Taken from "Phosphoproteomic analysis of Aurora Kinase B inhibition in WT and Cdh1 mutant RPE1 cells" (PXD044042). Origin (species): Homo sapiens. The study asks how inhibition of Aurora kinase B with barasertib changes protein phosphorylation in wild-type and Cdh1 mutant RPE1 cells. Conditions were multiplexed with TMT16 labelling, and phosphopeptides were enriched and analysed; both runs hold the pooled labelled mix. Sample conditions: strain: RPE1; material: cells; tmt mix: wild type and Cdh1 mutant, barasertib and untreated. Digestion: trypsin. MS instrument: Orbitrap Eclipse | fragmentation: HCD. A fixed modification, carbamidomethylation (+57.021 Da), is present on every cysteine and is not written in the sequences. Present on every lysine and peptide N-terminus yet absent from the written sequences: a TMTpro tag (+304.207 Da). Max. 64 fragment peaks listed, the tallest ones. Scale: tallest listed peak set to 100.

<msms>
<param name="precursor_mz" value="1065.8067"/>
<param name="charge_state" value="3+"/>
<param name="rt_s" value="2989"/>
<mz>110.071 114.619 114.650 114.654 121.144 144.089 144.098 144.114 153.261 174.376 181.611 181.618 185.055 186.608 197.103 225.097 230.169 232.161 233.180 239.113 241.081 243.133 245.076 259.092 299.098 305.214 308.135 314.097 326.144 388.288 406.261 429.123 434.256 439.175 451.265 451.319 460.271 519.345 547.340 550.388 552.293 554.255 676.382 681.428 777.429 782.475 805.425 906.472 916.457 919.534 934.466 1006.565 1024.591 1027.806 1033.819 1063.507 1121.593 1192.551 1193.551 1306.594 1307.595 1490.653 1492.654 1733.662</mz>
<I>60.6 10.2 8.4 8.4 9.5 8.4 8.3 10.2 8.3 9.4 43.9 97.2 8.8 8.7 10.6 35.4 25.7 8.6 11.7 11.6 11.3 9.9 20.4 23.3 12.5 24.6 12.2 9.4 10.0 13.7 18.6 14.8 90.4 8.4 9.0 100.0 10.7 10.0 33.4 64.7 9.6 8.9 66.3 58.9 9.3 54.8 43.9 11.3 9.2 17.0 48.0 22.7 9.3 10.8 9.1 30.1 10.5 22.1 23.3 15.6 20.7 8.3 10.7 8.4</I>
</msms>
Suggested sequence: ELEEEEENS[Phospho]DEDELDSHTMVK
Estimated confidence: secure
Modifications: phosphorylation on S9; Chemical formula: C116[13C]14H206N27[15N]4O57PS; Monoisotopic mass: 3194.3983 Da; Matched intensity: 72%; Taxon: Homo sapiens; Precursor neutral mass: 3194.398 Da; Order not fixed by the main ion series: S9-L14
Interpreted peaks: immonium H 110.071; int SH-28 197.103; int SH 225.097; int HT 239.113; int EE-18 241.081; int LE 243.133; int DE 245.076; int EE 259.092; whole tag 305.214; int SHT-18 308.135; int SHT 326.144; a1 406.261; b1 434.256; y5-18^2+ 451.265; y1 451.319; y5^2+ 460.271; a2 519.345; b2 547.340; y2 550.388; y7-18^2+ 552.293; b3 676.382; y3 681.428; a4 777.429; y4 782.475; b4 805.425; a5 906.472; b5-18 916.457; y5 919.534; b5 934.466; y6 1006.565; b6 1063.507; y7 1121.593; b7 1192.551; b7 M+1 1193.551; b8 1306.594; b8 M+1 1307.595; b10-98 1490.653